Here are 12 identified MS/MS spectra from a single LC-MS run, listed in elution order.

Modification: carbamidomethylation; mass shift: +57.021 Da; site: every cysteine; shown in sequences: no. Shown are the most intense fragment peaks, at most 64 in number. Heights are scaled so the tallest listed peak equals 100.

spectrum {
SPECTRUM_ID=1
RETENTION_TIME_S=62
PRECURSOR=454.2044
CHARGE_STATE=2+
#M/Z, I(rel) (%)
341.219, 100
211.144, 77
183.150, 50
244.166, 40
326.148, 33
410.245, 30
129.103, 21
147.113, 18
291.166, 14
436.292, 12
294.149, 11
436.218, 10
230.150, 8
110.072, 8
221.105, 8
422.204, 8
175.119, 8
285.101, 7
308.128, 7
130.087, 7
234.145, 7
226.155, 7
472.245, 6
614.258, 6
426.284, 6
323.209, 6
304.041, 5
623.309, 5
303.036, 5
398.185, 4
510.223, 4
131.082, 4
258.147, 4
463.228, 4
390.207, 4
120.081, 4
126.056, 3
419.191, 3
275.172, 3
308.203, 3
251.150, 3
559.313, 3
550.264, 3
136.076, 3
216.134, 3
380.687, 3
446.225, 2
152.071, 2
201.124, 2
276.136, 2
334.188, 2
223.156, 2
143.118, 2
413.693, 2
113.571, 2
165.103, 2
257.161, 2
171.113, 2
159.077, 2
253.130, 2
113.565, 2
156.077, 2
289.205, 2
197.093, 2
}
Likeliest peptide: M[Oxidation]HITDM[Oxidation]K
Assignment confidence: 90%
Modified residues: oxidation on M1 and oxidation on M6
Backbone bonds with an ion: 5 of 6
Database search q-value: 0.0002
Protein match: NADH dehydrogenase [ubiquinone] 1 alpha subcomplex subunit 9, mitochondrial (NDUFA9, Q16795)
Location: 322-328
Taxon: Homo sapiens
Order not shown by the fragments: T4-D5
Identified fragments: 110.07 imm H; 129.10 y1-H2O; 130.09 y1-NH3; 147.11 y1; 221.11 b2-CH4SO; 230.15 y2-CH4SO; 276.14 y2-H2O; 285.10 b2; 294.15 y2; 334.19 b3-CH4SO; 380.69 y6 2+; 398.19 b3; 422.20 precursor-CH4SO 2+; 446.23 y4-CH4SO; 510.22 y4; 550.26 b5-CH4SO; 559.31 y5-CH4SO; 614.26 b5; 623.31 y5

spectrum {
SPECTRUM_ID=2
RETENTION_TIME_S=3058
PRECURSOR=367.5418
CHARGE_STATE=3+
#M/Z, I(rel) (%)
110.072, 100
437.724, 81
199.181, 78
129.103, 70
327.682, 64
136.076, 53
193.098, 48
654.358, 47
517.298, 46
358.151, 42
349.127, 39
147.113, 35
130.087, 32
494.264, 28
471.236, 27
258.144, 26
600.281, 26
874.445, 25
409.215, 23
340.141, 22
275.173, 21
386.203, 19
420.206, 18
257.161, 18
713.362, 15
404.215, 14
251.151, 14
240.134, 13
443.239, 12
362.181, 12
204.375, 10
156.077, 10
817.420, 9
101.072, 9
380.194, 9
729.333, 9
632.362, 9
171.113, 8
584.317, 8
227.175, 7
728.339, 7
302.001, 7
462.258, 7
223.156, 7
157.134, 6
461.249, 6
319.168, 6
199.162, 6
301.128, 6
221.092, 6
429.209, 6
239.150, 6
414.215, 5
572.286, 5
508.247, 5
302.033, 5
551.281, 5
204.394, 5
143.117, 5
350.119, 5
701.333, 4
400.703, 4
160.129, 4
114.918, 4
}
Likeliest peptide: IIGYHLEQK
Assignment confidence: 99%
Modified residues: none
Backbone bonds with an ion: 8 of 8
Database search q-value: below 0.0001
Protein match: Titin (TTN, Q8WZ42)
Location: 25463-25471
Taxon: Homo sapiens
Order not shown by the fragments: none
Identified fragments: 101.07 imm Q; 110.07 imm H; 129.10 y1-H2O; 130.09 y1-NH3; 136.08 imm Y; 143.12 IG-CO internal; 147.11 y1; 171.11 IG internal; 193.10 GY-CO internal; 199.18 a2; 221.09 GY internal; 223.16 HL-CO internal; 227.18 b2; 251.15 HL internal; 257.16 y2-H2O; 258.14 y2-NH3; 275.17 y2; 301.13 YH internal; 319.17 y5-NH3 2+; 327.68 y5 2+; 358.15 GYH internal; 362.18 HLE-H2O internal; 380.19 HLE internal; 386.20 y3-H2O; 400.70 y6-NH3 2+; 404.22 y3; 409.22 y6 2+; 414.22 YHL internal; 429.21 y7-NH3 2+; 437.72 y7 2+; 471.24 IGYH internal; 494.26 y8 2+; 517.30 y4; 584.32 b5; 654.36 y5; 817.42 y6; 874.45 y7

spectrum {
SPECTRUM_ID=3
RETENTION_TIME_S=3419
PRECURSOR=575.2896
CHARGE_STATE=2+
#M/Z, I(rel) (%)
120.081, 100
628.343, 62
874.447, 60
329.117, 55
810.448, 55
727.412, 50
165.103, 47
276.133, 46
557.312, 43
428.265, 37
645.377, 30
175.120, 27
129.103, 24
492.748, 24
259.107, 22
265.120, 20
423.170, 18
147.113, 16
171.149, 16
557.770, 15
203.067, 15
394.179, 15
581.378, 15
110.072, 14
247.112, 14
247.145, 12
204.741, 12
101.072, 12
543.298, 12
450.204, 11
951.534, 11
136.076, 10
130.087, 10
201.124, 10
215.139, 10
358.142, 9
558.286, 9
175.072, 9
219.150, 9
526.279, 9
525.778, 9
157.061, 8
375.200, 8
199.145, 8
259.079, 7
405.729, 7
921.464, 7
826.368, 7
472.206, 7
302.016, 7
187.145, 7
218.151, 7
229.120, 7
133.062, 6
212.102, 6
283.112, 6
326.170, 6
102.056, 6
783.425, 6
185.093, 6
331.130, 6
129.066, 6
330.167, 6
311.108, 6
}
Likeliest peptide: FQM[Oxidation]VAEGPVR
Assignment confidence: 99%
Modified residues: oxidation on M3
Backbone bonds with an ion: 5 of 9
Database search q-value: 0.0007
Protein match: Obscurin (OBSCN, Q5VST9)
Location: 1854-1863
Taxon: Homo sapiens
Order not shown by the fragments: F1-Q2, A5-E6, G7-V9
Identified fragments: 101.07 imm Q; 102.06 imm E; 120.08 imm F; 175.12 y1; 247.11 M[Oxidation]V internal; 259.11 b2-NH3; 276.13 b2; 423.17 b3; 428.27 y4; 492.75 y9-H2O 2+; 628.34 y6; 727.41 y7; 810.45 y8-CH4SO; 874.45 y8

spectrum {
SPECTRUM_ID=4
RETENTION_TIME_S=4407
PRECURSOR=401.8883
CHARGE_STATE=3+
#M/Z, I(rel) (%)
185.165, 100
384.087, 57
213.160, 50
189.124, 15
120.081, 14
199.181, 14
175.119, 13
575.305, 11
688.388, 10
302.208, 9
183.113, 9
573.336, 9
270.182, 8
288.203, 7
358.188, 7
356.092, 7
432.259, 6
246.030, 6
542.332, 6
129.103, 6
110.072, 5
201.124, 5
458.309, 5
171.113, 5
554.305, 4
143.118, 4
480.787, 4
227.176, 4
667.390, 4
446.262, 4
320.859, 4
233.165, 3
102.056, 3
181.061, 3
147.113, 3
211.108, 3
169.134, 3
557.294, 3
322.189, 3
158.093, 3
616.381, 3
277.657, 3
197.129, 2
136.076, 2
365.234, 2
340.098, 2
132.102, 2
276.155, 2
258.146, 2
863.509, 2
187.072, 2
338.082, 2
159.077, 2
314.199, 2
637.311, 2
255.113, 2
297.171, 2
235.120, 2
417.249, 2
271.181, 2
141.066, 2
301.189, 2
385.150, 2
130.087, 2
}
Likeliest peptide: QDPPVIHELR
Assignment confidence: 90%
Modified residues: none
Backbone bonds with an ion: 7 of 9
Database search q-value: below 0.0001
Protein match: DnaJ homolog subfamily B member 4 (DNAJB4, Q9UDY4)
Location: 156-165
Taxon: Homo sapiens
Order not shown by the fragments: Q1-D2, P4-V5
Identified fragments: 102.06 imm E; 110.07 imm H; 158.09 y1-NH3; 175.12 y1; 277.66 y4 2+; 288.20 y2; 320.86 y8 3+; 417.25 y3; 432.26 y7 2+; 480.79 y8 2+; 554.31 y4; 667.39 y5; 863.51 y7

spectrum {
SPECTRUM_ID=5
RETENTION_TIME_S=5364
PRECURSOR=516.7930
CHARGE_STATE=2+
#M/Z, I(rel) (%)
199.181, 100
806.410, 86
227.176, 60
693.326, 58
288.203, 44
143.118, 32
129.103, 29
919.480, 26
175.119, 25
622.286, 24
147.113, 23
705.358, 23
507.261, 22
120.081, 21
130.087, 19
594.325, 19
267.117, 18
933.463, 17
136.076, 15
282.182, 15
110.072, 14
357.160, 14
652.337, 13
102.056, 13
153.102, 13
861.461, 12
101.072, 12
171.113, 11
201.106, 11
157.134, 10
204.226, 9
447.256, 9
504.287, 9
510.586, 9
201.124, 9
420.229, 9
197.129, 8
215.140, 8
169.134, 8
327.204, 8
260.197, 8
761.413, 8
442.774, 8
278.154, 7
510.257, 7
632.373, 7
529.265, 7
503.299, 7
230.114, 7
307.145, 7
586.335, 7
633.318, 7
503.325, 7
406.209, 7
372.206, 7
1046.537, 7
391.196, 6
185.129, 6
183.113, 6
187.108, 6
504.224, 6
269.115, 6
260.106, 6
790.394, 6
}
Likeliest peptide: ILIADTQMK
Assignment confidence: 99%
Modified residues: none
Backbone bonds with an ion: 7 of 8
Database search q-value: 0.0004
Protein match: Titin (TTN, Q8WZ42)
Location: 26566-26574
Taxon: Homo sapiens
Order not shown by the fragments: none
Identified fragments: 101.07 imm Q; 129.10 y1-H2O; 130.09 y1-NH3; 147.11 y1; 157.13 IA-CO internal; 185.13 IA internal; 199.18 a2; 227.18 b2; 230.11 TQ internal; 260.11 QM internal; 278.15 y2; 406.21 y3; 507.26 y4; 622.29 y5; 693.33 y6; 806.41 y7

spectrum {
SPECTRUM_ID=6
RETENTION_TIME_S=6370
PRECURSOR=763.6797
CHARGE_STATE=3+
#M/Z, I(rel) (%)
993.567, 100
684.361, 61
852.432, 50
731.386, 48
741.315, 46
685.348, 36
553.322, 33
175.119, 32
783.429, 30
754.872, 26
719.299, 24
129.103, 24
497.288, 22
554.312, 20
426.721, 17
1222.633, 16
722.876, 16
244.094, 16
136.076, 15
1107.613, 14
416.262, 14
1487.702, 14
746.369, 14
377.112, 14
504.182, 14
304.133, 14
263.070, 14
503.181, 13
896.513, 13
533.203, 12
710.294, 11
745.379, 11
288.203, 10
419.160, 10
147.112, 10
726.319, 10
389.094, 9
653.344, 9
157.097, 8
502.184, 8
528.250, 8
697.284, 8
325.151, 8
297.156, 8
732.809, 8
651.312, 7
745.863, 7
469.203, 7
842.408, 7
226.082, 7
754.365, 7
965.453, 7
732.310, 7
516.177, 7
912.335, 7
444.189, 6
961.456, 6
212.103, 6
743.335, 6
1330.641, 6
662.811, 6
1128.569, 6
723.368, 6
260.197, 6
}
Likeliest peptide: ENVQECAQSDYLPNIHSER
Assignment confidence: 90%
Modified residues: only the fixed ones
Backbone bonds with an ion: 6 of 18
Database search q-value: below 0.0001
Protein match: Isoform 6 of Titin (TTN, Q8WZ42-6)
Location: 4408-4426
Taxon: Homo sapiens
Order not shown by the fragments: E1-N2, V3-Q8, S9-D10, Y11-L12, P13-I15, H16-E18
Identified fragments: 136.08 imm Y; 175.12 y1; 226.08 b2-H2O; 244.09 b2; 325.15 b3-H2O; 426.72 y7 2+; 528.25 y4; 852.43 y7; 1128.57 y9; 1330.64 y11

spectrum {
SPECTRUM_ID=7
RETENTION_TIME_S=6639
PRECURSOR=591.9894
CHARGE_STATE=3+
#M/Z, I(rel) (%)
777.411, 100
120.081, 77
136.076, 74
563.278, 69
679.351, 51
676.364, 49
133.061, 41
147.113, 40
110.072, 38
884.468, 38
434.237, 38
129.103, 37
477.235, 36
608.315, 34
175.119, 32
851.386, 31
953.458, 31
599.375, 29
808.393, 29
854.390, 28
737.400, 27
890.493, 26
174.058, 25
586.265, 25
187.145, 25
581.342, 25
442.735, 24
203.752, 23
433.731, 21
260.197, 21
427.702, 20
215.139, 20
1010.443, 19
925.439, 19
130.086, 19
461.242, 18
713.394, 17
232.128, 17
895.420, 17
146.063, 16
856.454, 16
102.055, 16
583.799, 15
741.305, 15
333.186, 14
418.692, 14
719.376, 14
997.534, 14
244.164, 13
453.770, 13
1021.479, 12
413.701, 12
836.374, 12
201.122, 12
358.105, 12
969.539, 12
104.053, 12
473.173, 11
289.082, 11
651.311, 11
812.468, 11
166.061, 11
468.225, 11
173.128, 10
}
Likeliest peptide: TRPPSPTFITIESTAR
Assignment confidence: 90%
Modified residues: none
Backbone bonds with an ion: 7 of 15
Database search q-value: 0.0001
Protein match: Xin actin-binding repeat-containing protein 2 (XIRP2, A4UGR9)
Location: 2941-2956
Taxon: Homo sapiens
Order not shown by the fragments: T1-T7, S13-A15
Identified fragments: 102.06 imm E; 120.08 imm F; 175.12 y1; 433.73 b8-H2O 2+; 434.24 y4; 442.74 b8 2+; 563.28 y5; 676.36 y6; 719.38 b7-H2O; 737.40 b7; 777.41 y7; 884.47 b8; 890.49 y8; 997.53 b9

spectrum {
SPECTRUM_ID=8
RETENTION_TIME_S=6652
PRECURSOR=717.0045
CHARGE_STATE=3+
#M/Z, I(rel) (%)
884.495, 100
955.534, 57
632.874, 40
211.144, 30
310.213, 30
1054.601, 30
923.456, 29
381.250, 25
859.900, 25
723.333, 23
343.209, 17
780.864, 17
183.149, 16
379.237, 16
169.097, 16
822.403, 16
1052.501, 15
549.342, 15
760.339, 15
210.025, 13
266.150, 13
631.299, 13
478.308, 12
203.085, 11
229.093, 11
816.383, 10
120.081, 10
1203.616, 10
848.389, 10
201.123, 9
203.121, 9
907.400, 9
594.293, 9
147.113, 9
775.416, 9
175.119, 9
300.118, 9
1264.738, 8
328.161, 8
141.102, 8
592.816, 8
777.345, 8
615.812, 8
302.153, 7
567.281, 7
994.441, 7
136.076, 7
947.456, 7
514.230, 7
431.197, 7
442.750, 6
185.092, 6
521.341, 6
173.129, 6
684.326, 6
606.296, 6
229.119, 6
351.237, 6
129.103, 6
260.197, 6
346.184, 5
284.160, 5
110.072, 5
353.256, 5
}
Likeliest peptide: ETSISAGYEVCQHEVLGGGR
Assignment confidence: 90%
Modified residues: only the fixed ones
Backbone bonds with an ion: 6 of 19
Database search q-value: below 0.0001
Protein match: Myosin light chain kinase 3 (MYLK3, Q32MK0)
Location: 506-525
Taxon: Homo sapiens
Order not shown by the fragments: E1-I4, G7-E9, V10-L16
Identified fragments: 110.07 imm H; 136.08 imm Y; 175.12 y1; 300.12 b3-H2O; 346.18 y4; 606.30 y11 2+; 780.86 y14 2+; 816.38 y15 2+; 859.90 y16 2+

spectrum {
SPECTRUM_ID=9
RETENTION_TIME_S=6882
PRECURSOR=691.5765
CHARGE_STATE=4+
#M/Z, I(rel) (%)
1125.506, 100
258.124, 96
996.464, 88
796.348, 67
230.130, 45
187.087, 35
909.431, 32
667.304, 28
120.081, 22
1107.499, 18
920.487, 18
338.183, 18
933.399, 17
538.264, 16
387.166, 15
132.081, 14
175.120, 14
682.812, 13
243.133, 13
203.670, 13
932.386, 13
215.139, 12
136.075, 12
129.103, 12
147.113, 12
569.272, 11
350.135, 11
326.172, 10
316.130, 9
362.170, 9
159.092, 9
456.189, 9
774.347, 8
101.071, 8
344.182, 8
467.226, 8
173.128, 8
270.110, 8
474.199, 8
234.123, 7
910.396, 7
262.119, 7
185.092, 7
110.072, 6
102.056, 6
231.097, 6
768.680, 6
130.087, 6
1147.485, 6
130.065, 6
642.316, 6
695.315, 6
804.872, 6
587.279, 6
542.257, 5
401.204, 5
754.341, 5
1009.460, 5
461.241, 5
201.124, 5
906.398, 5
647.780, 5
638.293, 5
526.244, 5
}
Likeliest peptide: LETVPGAQEETTTQQDQMHLSYEK
Assignment confidence: 90%
Modified residues: none
Backbone bonds with an ion: 7 of 23
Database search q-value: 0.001
Protein match: Titin (TTN, Q8WZ42)
Location: 577-600
Taxon: Homo sapiens
Order not shown by the fragments: L1-E2, P5-T11, T13-L20, S21-E23
Identified fragments: 101.07 imm Q; 102.06 imm E; 110.07 imm H; 129.10 y1-H2O; 130.09 y1-NH3; 136.08 imm Y; 147.11 y1; 215.14 a2; 243.13 b2; 326.17 b3-H2O; 344.18 b3; 526.24 y4; 695.32 y11-NH3 2+; 754.34 y12 2+; 774.35 y20 3+; 796.35 y13-NH3 2+; 804.87 y13 2+

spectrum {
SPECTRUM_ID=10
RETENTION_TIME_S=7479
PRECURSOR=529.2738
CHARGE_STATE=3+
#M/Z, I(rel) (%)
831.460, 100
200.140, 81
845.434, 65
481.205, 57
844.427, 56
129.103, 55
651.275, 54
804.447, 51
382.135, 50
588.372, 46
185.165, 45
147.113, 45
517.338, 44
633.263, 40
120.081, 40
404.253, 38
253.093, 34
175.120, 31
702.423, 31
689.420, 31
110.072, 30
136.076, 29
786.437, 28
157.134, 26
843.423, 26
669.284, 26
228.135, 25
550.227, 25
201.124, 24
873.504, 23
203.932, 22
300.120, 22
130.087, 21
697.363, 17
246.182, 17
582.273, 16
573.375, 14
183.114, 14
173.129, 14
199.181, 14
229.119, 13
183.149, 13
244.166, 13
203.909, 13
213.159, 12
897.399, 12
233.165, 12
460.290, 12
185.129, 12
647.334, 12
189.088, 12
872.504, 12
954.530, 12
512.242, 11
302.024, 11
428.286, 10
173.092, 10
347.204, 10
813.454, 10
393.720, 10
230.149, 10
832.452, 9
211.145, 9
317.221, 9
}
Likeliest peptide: DHEVSTLDTAISAVK
Assignment confidence: 99%
Modified residues: none
Backbone bonds with an ion: 12 of 14
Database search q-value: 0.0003
Protein match: Cardiomyopathy-associated protein 5 (CMYA5, Q8N3K9)
Location: 3532-3546
Taxon: Homo sapiens
Order not shown by the fragments: D1-H2, S5-T6
Identified fragments: 110.07 imm H; 129.10 y1-H2O; 130.09 y1-NH3; 147.11 y1; 246.18 y2; 253.09 b2; 317.22 y3; 382.14 b3; 393.72 y8-H2O 2+; 404.25 y4; 481.21 b4; 517.34 y5; 550.23 b5-H2O; 588.37 y6; 651.28 b6-H2O; 669.28 b6; 689.42 y7; 786.44 y8-H2O; 804.45 y8; 897.40 b8

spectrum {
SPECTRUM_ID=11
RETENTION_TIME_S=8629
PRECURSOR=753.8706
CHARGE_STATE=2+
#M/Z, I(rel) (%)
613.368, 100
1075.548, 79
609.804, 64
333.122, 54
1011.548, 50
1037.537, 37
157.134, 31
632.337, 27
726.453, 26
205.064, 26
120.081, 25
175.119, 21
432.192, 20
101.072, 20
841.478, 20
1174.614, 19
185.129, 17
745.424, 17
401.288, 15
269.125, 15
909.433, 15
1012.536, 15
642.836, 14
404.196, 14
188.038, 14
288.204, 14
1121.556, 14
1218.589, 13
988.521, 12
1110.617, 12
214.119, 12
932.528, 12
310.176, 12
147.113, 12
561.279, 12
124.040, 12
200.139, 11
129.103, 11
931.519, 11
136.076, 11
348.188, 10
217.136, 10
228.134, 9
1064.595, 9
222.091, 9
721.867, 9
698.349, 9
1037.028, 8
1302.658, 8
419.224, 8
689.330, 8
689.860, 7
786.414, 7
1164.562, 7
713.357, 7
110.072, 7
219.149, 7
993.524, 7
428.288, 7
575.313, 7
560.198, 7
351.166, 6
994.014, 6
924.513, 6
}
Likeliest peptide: GM[Oxidation]QVSM[Oxidation]DIPDILR
Assignment confidence: 99%
Modified residues: oxidation on M2 and oxidation on M6
Backbone bonds with an ion: 10 of 12
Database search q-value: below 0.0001
Protein match: Nebulette (NEBL, O76041)
Location: 535-547
Taxon: Homo sapiens
Order not shown by the fragments: G1-M2, P9-D10
Identified fragments: 101.07 imm Q; 175.12 y1; 205.06 b2; 269.13 b3-CH4SO; 288.20 y2; 333.12 b3; 401.29 y3; 404.20 a4; 432.19 b4; 613.37 y5; 642.84 y11-H2O 2+; 721.87 precursor-CH4SO 2+; 726.45 y6; 841.48 y7; 924.51 y8-CH4SO; 988.52 y8; 1011.55 y9-CH4SO; 1075.55 y9; 1110.62 y10-CH4SO; 1174.61 y10

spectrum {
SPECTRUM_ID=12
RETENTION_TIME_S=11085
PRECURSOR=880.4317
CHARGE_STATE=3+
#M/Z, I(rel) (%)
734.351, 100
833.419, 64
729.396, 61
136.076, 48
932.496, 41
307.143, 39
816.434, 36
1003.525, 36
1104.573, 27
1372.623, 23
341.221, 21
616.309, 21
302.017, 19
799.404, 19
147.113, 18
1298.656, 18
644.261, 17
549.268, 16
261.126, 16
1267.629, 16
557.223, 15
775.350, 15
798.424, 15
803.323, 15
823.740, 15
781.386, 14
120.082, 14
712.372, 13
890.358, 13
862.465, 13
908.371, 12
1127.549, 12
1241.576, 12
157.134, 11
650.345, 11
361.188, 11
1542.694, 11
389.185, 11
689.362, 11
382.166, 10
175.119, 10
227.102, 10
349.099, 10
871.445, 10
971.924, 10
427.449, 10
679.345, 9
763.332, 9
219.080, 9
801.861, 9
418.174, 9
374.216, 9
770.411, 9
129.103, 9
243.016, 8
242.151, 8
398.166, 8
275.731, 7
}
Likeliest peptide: LM[Oxidation]LQNISPSDAGEYTAVVGQLECK
Assignment confidence: 99%
Modified residues: oxidation on M2
Backbone bonds with an ion: 14 of 23
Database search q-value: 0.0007
Protein match: Titin (TTN, Q8WZ42)
Location: 2851-2874
Taxon: Homo sapiens
Order not shown by the fragments: L1-M2, Q4-N5, P8-E13, G19-Q20, L21-E22
Identified fragments: 129.10 y1-H2O; 136.08 imm Y; 147.11 y1; 242.15 LQ internal; 261.13 b2; 307.14 y2; 374.22 b3; 389.19 M[Oxidation]LQ internal; 418.17 y3-H2O; 549.27 y4; 557.22 PSDAGE internal; 616.31 b5; 712.37 b6-NH3; 729.40 b6; 734.35 y6; 798.42 b7-H2O; 799.40 b7-NH3; 816.43 b7; 833.42 y7; 932.50 y8; 1003.53 y9; 1104.57 y10; 1267.63 y11; 1372.62 b13

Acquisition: Taxon: Homo sapiens. The sample: run type: pooled QC; method: Q Exactive HF-X, label-free data-dependent acquisition, unfractionated. The protease used was trypsin. Fragmentation used: HCD.